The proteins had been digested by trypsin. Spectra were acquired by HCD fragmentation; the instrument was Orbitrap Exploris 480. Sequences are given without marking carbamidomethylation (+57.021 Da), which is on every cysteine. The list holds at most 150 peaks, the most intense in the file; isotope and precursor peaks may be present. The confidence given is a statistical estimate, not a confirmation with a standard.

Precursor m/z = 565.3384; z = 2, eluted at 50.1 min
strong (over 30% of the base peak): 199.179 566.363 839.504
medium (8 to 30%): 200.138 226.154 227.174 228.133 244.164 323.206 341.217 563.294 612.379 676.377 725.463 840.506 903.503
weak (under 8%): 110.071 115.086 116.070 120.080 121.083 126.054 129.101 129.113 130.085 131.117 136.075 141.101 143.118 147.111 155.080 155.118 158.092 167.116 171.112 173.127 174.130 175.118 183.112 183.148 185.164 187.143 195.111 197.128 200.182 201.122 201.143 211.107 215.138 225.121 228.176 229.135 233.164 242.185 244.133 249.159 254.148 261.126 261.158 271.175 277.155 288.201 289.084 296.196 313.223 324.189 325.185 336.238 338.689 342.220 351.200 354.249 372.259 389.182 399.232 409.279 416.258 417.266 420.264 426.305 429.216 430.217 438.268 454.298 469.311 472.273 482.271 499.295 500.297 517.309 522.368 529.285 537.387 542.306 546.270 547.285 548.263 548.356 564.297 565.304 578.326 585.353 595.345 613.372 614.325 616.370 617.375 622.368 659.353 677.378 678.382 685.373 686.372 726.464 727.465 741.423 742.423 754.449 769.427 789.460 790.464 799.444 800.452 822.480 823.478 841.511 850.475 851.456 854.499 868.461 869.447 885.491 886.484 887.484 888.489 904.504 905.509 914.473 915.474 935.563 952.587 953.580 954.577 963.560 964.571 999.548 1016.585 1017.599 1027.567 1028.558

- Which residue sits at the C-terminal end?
  R (arginine).

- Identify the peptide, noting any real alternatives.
  LLNILM[Oxidation]QLR, probability 0.99

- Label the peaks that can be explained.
  y1 175.118, y2 288.201, y3 416.258, y4 563.294, y5 676.377, y5 2+ 338.689, y6 789.460, y7 903.503, y8 1016.585, b2 227.174, b3 341.217, b4 454.298, y1-NH3 158.092, y2-NH3 271.175, y3-NH3 399.232, y4-CH4SO 499.295, y4-NH3 546.270, y5-CH4SO 612.379, y5-NH3 659.353, y6-CH4SO 725.463, y7-CH4SO 839.504, y7-NH3 886.484, y8-CH4SO 952.587, b3-H2O 323.206, b3-NH3 324.189, a2 199.179, a3 313.223, a4 426.305, internal LN-CO 200.138, internal LN 228.133, internal LM[Oxidation] 261.126, internal LM[Oxidation]Q 389.182, imm R 129.113, a2 M+1 200.182, internal LN-CO M+1 201.143, b2 M+1 228.176, internal LN M+1 229.135, b3 M+1 342.220, y3 M+1 417.266, y4-CH4SO M+1 500.297, y4 M+1 564.297, y4 M+2 565.304, y5 M+1 677.378, y5 M+2 678.382, y6-CH4SO M+1 726.464, y6-CH4SO M+2 727.465, y6 M+1 790.464, y7-CH4SO M+1 840.506, y7-CH4SO M+2 841.511, y7-NH3 M+1 887.484, y7-NH3 M+2 888.489, y7 M+1 904.504, y7 M+2 905.509

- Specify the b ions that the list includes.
  b2, b3 and b4.

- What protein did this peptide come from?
  SWI/SNF-related matrix-associated actin-dependent regulator of chromatin subfamily A member 5 (SMARCA5, O60264), residues 446 to 454 (not unique: other genes encoding it, 1).